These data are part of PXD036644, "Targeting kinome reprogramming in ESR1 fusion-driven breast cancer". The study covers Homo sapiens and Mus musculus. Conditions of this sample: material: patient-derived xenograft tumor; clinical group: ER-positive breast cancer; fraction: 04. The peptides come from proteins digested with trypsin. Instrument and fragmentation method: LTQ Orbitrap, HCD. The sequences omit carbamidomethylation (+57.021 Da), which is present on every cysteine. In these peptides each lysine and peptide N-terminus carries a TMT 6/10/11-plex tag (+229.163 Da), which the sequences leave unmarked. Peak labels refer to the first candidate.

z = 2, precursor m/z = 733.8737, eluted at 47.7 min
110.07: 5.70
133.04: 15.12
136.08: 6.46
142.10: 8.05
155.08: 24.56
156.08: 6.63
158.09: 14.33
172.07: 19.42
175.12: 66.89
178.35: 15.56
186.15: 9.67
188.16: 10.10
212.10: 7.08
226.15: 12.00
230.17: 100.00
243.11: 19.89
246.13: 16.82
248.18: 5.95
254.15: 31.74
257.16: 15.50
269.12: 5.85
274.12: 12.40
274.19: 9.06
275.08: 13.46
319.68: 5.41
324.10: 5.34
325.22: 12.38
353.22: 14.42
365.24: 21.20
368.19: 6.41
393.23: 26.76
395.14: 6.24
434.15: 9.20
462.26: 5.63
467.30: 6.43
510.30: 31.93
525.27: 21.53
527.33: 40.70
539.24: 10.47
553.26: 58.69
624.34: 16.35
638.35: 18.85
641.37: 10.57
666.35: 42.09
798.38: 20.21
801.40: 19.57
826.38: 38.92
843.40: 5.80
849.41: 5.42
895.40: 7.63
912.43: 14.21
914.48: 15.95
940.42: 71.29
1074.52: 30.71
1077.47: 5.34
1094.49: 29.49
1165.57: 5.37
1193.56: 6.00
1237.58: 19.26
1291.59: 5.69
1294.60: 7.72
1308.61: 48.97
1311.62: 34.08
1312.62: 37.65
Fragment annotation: [(175.12, "y1 +R"), (274.19, "y2 +V"), (527.33, "y5 +PGV"), (641.37, "y6 +N"), (801.40, "y7 +C"), (914.48, "y8 +I"), (1074.52, "y9 +C"), (393.23, "b1 +Y"), (553.26, "b2 +C"), (666.35, "b3 +I"), (826.38, "b4 +C"), (940.42, "b5 +N"), (1094.49, "b7 +PG"), (1193.56, "b8 +V"), (158.09, "y1-NH3"), (257.16, "y2-NH3"), (510.30, "y5-NH3"), (624.34, "y6-NH3"), (1077.47, "b7-NH3"), (365.24, "a1"), (525.27, "a2"), (638.35, "a3"), (798.38, "a4"), (912.43, "a5"), (1165.57, "a8"), (155.08, "int(PG)"), (212.10, "int(NP)"), (246.13, "int(CI-CO)"), (254.15, "int(PGV)"), (269.12, "int(NPG)"), (274.12, "int(CI)"), (275.08, "int(CN)"), (353.22, "int(PGVV)"), (368.19, "int(NPGV)"), (434.15, "int(CIC)"), (133.04, "C(cam) immonium"), (136.08, "Y immonium"), (230.17, "intact tag")]
Top candidate: YCICNPGVVR
Assignment confidence: confident
Molecular formula: C60[13C]4H104N17[15N]O17S2 | Monoisotopic mass: 1465.7373 Da | Intensity explained: 73% | Backbone bonds with an ion: 8 of 9 | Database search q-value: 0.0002 | Source protein: IQ motif and SEC7 domain-containing protein 1 (IQSEC1, Q6DN90) | Observed mass: 1465.733 Da | Order taken from the database: P6-G7